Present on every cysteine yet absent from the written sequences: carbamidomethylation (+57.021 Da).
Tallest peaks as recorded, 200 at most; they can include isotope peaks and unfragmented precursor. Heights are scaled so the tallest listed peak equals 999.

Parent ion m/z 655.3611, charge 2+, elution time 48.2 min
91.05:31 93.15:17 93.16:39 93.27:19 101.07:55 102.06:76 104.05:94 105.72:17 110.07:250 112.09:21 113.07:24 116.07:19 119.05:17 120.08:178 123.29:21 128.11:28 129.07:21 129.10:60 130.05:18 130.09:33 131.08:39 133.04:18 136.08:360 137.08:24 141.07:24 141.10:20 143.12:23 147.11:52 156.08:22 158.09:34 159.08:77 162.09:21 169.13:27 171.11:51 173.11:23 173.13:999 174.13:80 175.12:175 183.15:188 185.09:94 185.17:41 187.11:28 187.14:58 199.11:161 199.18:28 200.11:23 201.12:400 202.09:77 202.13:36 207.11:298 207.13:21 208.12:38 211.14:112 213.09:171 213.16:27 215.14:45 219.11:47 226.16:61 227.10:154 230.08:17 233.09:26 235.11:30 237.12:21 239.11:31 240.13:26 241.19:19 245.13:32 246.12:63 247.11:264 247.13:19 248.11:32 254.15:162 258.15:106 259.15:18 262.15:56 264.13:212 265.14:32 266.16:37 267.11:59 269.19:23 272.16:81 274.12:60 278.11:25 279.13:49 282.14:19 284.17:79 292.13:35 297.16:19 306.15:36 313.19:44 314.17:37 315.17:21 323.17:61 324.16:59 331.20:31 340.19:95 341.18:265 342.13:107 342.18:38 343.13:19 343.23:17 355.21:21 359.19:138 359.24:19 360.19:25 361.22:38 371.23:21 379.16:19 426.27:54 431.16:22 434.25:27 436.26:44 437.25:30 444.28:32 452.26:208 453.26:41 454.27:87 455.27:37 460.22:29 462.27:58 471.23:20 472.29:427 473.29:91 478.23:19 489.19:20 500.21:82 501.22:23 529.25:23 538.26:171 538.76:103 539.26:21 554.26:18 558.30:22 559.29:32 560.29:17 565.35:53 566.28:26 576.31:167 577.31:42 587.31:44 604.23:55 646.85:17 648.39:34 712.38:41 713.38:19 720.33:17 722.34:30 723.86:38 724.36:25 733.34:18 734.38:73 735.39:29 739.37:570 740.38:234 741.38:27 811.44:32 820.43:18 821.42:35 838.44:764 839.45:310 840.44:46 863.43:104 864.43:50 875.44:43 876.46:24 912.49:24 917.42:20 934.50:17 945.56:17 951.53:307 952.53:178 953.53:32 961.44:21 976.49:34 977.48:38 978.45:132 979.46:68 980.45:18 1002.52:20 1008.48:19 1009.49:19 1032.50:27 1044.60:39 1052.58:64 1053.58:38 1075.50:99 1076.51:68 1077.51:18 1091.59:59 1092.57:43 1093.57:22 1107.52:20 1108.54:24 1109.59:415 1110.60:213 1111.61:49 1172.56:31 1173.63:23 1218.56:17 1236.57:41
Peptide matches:
1. SLGTIVYNTVSR (0.99)
Modified residues: none
Chemical formula: C57H96N16O19
Intensity explained: 50%
Bond coverage: 10 of 11
Neutral mass: 1308.708 Da
Matched peaks:
  112.09 immonium R-NH3
  131.08 int GT-CO
  136.08 immonium Y
  137.08 immonium Y 13C
  141.07 int GT-H2O
  143.12 int LG-CO
  158.09 y1-NH3+
  159.08 int GT
  171.11 int LG
  173.13 a2+
  174.13 a2+ 13C
  175.12 y1+
  185.17 int IV-CO
  187.11 int VS
  187.14 int TI-CO
  201.12 b2+
  202.13 b2+ 13C
  213.16 int IV
  215.14 int TI
  240.13 b3-H2O+
  245.13 y2-NH3+
  254.15 int LGT-H2O
  258.15 b3+
  259.15 b3+ 13C
  262.15 y2+
  272.16 int LGT
  278.11 int YN
  297.16 int NTV-H2O
  315.17 int NTV
  331.20 a4+
  341.18 b4-H2O+
  342.18 b4-H2O+ 13C
  359.19 b4+
  360.19 b4+ 13C
  361.22 y3+
  371.23 int GTIV
  379.16 int YNT
  454.27 b5-H2O+
  462.27 y4+
  478.23 int VYNT
  558.30 y5-H2O+
  559.29 y5-NH3+
  560.29 y5-NH3+ 13C
  576.31 y5+
  577.31 y5+ 13C
  722.34 y6-NH3+
  739.37 y6+
  740.38 y6+ 13C
  741.38 y6+ 13C2
  820.43 y7-H2O+
  821.42 y7-NH3+
  838.44 y7+
  839.45 y7+ 13C
  934.50 y8-NH3+
  951.53 y8+
  952.53 y8+ 13C
  953.53 y8+ 13C2
  1052.58 y9+
  1053.58 y9+ 13C
  1091.59 y10-H2O+
  1092.57 y10-NH3+
  1093.57 y10-NH3+ 13C
  1109.59 y10+
  1110.60 y10+ 13C
Probable co-eluting peptide: QYPEPIEMTYM[Oxidation]LPAHK/3 at m/z 655.32, with y1+ 147.11, y2+ 284.17, b2+ 292.13, y3+ 355.21, y4+ 452.26, y5+ 565.35, y6+ 712.38, y7+ 875.44, y8+ 976.49, y10+ 1236.57

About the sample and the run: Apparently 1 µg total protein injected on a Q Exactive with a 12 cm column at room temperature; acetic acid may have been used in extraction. Enzyme used for proteolysis: trypsin. Fragmentation | HCD.